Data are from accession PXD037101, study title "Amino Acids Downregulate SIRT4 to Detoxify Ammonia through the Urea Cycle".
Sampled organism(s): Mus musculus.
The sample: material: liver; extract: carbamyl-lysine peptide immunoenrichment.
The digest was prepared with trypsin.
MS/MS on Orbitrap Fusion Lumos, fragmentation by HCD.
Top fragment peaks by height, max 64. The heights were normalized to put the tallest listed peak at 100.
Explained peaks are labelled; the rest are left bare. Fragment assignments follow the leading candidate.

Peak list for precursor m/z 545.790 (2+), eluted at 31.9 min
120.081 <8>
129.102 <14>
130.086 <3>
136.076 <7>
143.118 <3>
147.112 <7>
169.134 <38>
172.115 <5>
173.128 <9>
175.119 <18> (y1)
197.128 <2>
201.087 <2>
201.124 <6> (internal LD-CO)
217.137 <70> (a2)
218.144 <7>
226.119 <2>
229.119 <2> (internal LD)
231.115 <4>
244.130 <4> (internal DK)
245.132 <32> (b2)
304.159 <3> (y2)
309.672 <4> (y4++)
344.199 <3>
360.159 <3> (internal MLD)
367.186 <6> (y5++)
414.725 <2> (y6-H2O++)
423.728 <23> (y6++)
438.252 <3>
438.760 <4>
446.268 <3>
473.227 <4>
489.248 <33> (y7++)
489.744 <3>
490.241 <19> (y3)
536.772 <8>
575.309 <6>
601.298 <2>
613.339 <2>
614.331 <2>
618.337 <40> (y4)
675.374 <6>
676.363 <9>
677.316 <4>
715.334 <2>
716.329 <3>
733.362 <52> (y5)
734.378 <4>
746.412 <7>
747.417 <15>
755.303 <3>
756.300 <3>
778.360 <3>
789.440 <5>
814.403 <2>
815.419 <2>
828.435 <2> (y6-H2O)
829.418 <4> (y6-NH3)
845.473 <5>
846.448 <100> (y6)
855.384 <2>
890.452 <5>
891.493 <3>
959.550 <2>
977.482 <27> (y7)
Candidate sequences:
  LMLDKWER, 99%
Molecular formula: C49H79N13O13S; Theoretical neutral mass: 1089.5641 Da; Matched intensity: 65%; Bonds covered: 7 of 7; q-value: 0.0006; Measured neutral mass: 1089.565 Da; Stretches of unproven order: none